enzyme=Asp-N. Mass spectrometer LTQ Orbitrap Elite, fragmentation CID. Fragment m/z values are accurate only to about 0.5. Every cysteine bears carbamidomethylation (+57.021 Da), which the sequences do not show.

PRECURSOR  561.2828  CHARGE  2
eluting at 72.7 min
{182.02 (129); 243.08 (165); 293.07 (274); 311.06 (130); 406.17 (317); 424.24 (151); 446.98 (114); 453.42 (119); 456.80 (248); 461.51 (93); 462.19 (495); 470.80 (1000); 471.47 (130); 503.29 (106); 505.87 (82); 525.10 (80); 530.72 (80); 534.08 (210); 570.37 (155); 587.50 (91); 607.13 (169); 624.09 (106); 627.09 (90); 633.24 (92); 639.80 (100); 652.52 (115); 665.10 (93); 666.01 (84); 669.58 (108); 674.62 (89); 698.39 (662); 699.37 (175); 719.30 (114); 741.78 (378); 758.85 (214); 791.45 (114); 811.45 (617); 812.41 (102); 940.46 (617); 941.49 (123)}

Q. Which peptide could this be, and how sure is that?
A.
* DARNLQLEY (prob. 99%)

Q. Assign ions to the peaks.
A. 182.02 y1, 293.07 y2-H2O, 311.06 y2, 406.17 y3-H2O or b7 2+, 424.24 y3, 470.80 b8 2+, 570.37 b5, 698.39 b6, 699.37 b6 M+1, 811.45 b7, 812.41 b7 M+1, 940.46 b8, 941.49 b8 M+1

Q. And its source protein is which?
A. Protein phosphatase 2C homolog 2 (ptc2, Q09172), residues 331 to 339.